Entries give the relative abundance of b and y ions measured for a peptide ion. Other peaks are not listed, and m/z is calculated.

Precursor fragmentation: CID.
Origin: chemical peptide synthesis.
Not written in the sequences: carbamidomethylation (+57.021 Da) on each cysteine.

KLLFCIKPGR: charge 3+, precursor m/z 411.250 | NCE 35
165.100, 12 <y3^2>
175.119, 22 <y1>
178.139, 1 <b3^2>
229.148, 12 <y4^2>
232.140, 6 <y2>
242.186, 23 <b2>
251.673, 4 <b4^2>
285.690, 13 <y5^2>
329.193, 358 <y3>
355.270, 11 <b3>
365.705, 78 <y6^2>
388.230, 18 <b6^2>
439.239, 351 <y7^2>
452.278, 3 <b7^2>
457.288, 103 <y4>
495.781, 1000 <y8^2>
500.804, 19 <b8^2>
502.339, 24 <b4>
529.315, 7 <b9^2>
570.372, 57 <y5>
662.369, 16 <b5>
730.403, 52 <y6>
775.453, 54 <b6>
877.471, 21 <y7>
903.548, 2 <b7>

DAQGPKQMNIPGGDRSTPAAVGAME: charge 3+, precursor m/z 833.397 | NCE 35
279.101, 52 <y2>
299.153, 12 <b6^2>
315.130, 5 <b3>
350.138, 11 <y3>
363.182, 12 <b7^2>
372.151, 5 <b4>
407.159, 85 <y4>
469.204, 12 <b5>
506.228, 92 <y5>
542.266, 83 <b10^2>
545.271, 18 <y11^2>
577.265, 45 <y6>
590.793, 14 <b11^2>
597.299, 16 <b6>
619.303, 12 <b12^2>
631.296, 15 <y13^2>
647.814, 16 <b13^2>
648.302, 23 <y7>
659.806, 35 <y14^2>
705.328, 22 <b14^2>
708.333, 172 <y15^2>
725.358, 34 <b7>
745.355, 235 <y8>
764.875, 27 <y16^2>
846.403, 11 <y9>
877.418, 308 <b17^2>
887.417, 20 <y18^2>
933.435, 22 <y10>
951.446, 9 <y19^2>
961.463, 165 <b19^2>
970.441, 68 <b9>
996.981, 423 <b20^2>
1015.493, 23 <y20^2>
1046.516, 1000 <b21^2>
1064.020, 38 <y21^2>
1075.026, 121 <b22^2>
1083.525, 105 <b10>
1089.536, 26 <y11>
1092.530, 44 <y22^2>
1110.545, 780 <b23^2>
1156.560, 11 <y23^2>
1176.065, 102 <b24^2>
1180.578, 8 <b11>
1204.563, 24 <y12>
1237.599, 7 <b12>
1261.584, 13 <y13>
1294.621, 3 <b13>
1318.606, 10 <y14>
1415.658, 27 <y15>

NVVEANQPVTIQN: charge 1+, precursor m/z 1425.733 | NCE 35
442.230, 10 <b4>
475.251, 13 <y4>
513.267, 13 <b5>
574.320, 1 <y5>
627.310, 30 <b6>
671.372, 716 <y6>
755.368, 237 <b7>
799.431, 105 <y7>
852.421, 62 <b8>
913.474, 75 <y8>
951.489, 482 <b9>
984.511, 82 <y9>
1052.537, 180 <b10>
1113.553, 184 <y10>
1165.621, 1000 <b11>
1212.622, 76 <y11>
1293.680, 595 <b12>
1311.690, 10 <y12>

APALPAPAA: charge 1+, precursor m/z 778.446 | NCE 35
240.134, 44 <b3>
258.145, 413 <y3>
329.182, 24 <y4>
353.218, 126 <b4>
426.235, 1000 <y5>
450.271, 84 <b5>
521.308, 814 <b6>
539.319, 176 <y6>
610.356, 28 <y7>
618.361, 55 <b7>
689.398, 299 <b8>
707.409, 50 <y8>

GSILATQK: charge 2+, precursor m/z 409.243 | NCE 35
145.061, 47 <b2>
147.113, 37 <y1>
224.132, 1 <y4^2>
258.145, 232 <b3>
275.171, 34 <y2>
280.674, 3 <y5^2>
337.216, 585 <y6^2>
371.229, 406 <b4>
376.219, 331 <y3>
380.732, 88 <y7^2>
442.266, 189 <b5>
447.256, 812 <y4>
543.314, 55 <b6>
560.340, 1000 <y5>
671.372, 58 <b7>
673.424, 185 <y6>
760.456, 1 <y7>

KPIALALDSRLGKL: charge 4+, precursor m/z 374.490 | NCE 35
132.102, 6 <y1>
159.113, 1 <y3^2>
205.642, 7 <b4^2>
225.150, 4 <y6^3>
226.155, 31 <b2>
260.197, 2 <y2>
262.184, 84 <b5^2>
263.492, 19 <y7^3>
297.702, 214 <b6^2>
301.187, 374 <y8^3>
317.218, 6 <y3>
324.866, 397 <y9^3>
337.221, 175 <y6^2>
339.239, 31 <b3>
354.244, 93 <b7^2>
355.885, 36 <b10^3>
362.561, 176 <y10^3>
394.735, 603 <y7^2>
410.276, 325 <b4>
411.758, 124 <b8^2>
412.587, 33 <b12^3>
423.934, 101 <y12^3>
430.302, 8 <y4>
451.277, 1000 <y8^2>
455.274, 7 <b9^2>
455.286, 7 <b13^3>
456.285, 17 <y13^3>
486.795, 742 <y9^2>
523.360, 254 <b5>
533.324, 3 <b10^2>
543.338, 53 <y10^2>
578.856, 9 <y11^2>
586.404, 1 <y5>
594.397, 162 <b6>
618.377, 2 <b12^2>
635.398, 6 <y12^2>
673.436, 2 <y6>
707.481, 1 <b7>
788.462, 2 <y7>
822.508, 1 <b8>

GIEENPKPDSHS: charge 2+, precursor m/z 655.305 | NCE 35
243.109, 48 <y2>
300.155, 70 <b3>
330.141, 365 <y3>
335.661, 1 <y6^2>
384.188, 26 <y7^2>
384.698, 26 <b7^2>
429.198, 86 <b4>
433.224, 36 <b8^2>
441.209, 87 <y8^2>
445.168, 22 <y4>
505.731, 295 <y9^2>
534.254, 7 <b10^2>
542.221, 628 <y5>
543.241, 354 <b5>
570.252, 481 <y10^2>
602.783, 571 <b11^2>
626.794, 31 <y11^2>
640.294, 63 <b6>
670.315, 87 <y6>
767.368, 977 <y7>
768.389, 511 <b7>
865.441, 48 <b8>
881.411, 283 <y8>
980.468, 1000 <b9>
1010.454, 107 <y9>
1067.500, 152 <b10>
1139.496, 73 <y10>
1204.559, 1 <b11>

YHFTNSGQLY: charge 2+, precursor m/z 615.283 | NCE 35
182.081, 69 <y1>
295.165, 233 <y2>
301.130, 43 <b2>
332.148, 1 <b5^2>
375.664, 3 <b6^2>
404.175, 7 <b7^2>
423.224, 19 <y3>
448.198, 33 <b3>
468.204, 133 <b8^2>
480.245, 27 <y4>
524.746, 1000 <b9^2>
549.246, 52 <b4>
567.277, 58 <y5>
663.289, 88 <b5>
681.320, 36 <y6>
750.321, 60 <b6>
782.368, 25 <y7>
807.342, 39 <b7>
929.436, 29 <y8>
935.401, 606 <b8>
1048.485, 366 <b9>
1066.495, 2 <y9>

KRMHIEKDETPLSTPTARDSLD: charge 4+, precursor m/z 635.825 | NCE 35
185.106, 1 <b4^3>
222.800, 3 <b5^3>
247.129, 17 <y2>
265.815, 2 <b6^3>
277.155, 1 <b4^2>
285.203, 3 <b2>
334.161, 3 <y3>
346.855, 1 <b8^3>
389.190, 9 <y7^2>
389.869, 2 <b9^3>
398.218, 11 <b6^2>
416.244, 6 <b3>
423.552, 6 <b10^3>
437.717, 831 <y8^2>
455.903, 31 <b11^3>
462.266, 13 <b7^2>
488.241, 173 <y9^2>
493.598, 228 <b12^3>
522.608, 133 <b13^3>
531.757, 39 <y10^2>
553.303, 20 <b4>
556.291, 1000 <b14^3>
582.623, 52 <y16^3>
588.642, 48 <b15^3>
605.289, 29 <y5>
622.324, 700 <b16^3>
663.332, 2 <y18^3>
666.387, 8 <b5>
676.326, 59 <y6>
683.351, 5 <b11^2>
687.349, 4 <y13^2>
698.037, 41 <b18^3>
709.018, 1 <y19^3>
739.893, 252 <b12^2>
765.390, 240 <b20^3>
777.374, 84 <y7>
783.409, 212 <b13^2>
795.429, 7 <b6>
803.085, 539 <b21^3>
804.732, 34 <y21^3>
809.384, 13 <y15^2>
833.933, 795 <b14^2>
873.431, 3 <y16^2>
874.427, 643 <y8>
882.459, 7 <b15^2>
923.524, 7 <b7>
968.501, 2 <b17^2>
975.474, 36 <y9>
994.495, 3 <y18^2>
1062.506, 34 <y10>
1268.642, 1 <b10>

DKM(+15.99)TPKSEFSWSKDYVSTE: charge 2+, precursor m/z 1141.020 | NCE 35
336.140, 4 <y3>
391.165, 13 <b3>
435.209, 8 <y4>
492.212, 55 <b4>
557.756, 7 <y9^2>
584.271, 4 <b10^2>
589.265, 27 <b5>
598.272, 58 <y5>
601.272, 9 <y10^2>
677.311, 20 <b11^2>
713.299, 24 <y6>
717.360, 51 <b6>
720.827, 8 <b12^2>
739.328, 6 <y12^2>
782.844, 9 <y13^2>
784.874, 56 <b13^2>
804.392, 21 <b7>
841.394, 88 <y7>
842.388, 113 <b14^2>
895.418, 47 <y15^2>
923.919, 168 <b15^2>
928.426, 178 <y8>
933.435, 110 <b8>
945.941, 42 <y16^2>
973.454, 1000 <b16^2>
1016.970, 235 <b17^2>
1019.459, 78 <y17^2>
1067.494, 476 <b18^2>
1080.503, 116 <b9>
1083.507, 844 <y18^2>
1114.505, 199 <y9>
1167.535, 49 <b10>
1201.537, 100 <y10>
1348.606, 82 <y11>
1353.614, 172 <b11>
1440.646, 70 <b12>
1477.648, 38 <y12>
1564.680, 80 <y13>
1568.741, 118 <b13>
1683.768, 132 <b14>
1692.775, 12 <y14>
1789.828, 110 <y15>
1846.832, 20 <b15>
1890.876, 44 <y16>
1945.900, 3 <b16>